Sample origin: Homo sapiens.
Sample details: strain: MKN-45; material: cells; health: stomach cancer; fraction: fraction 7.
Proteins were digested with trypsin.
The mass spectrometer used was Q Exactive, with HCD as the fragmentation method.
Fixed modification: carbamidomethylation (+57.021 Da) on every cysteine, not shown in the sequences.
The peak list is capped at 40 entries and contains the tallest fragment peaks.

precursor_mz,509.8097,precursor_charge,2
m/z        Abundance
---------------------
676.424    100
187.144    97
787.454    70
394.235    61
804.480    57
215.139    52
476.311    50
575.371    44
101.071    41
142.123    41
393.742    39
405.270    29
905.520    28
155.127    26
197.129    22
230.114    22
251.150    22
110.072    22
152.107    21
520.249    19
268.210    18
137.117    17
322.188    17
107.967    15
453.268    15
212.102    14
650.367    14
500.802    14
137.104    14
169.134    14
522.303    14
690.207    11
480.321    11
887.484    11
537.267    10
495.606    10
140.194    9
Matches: {"LTQTVAHLK[+8.0142]": "almost certain"}
Modified residues: a heavy SILAC label on K9; Elemental formula: C39[13C]6H79N11[15N]2O13; Theoretical neutral mass: 1017.6062 Da; Bond coverage: 8 of 8; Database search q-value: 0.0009; Source protein: Ubiquitin-like protein ISG15 (ISG15, P05161); Residues: 100-108; Protein's organism: Homo sapiens; Order not fixed by the main ion series: none
What each peak is: 101.071 [imm. Q] | 110.072 [imm. H] | 137.117 [y1-H2O+] | 155.127 [y1+] | 187.144 [a2+] | 197.129 [b2-H2O+] | 212.102 [int. TQ-H2O] | 215.139 [b2+] | 230.114 [int. TQ] | 251.150 [int. HL] | 268.210 [y2+] | 322.188 [int. AHL] | 393.742 [y7-H2O++] | 394.235 [y7-NH3++] | 405.270 [y3+] | 453.268 [y8++] | 476.311 [y4+] | 500.802 [prec-H2O++] | 575.371 [y5+] | 676.424 [y6+] | 787.454 [y7-NH3+] | 804.480 [y7+] | 905.520 [y8+]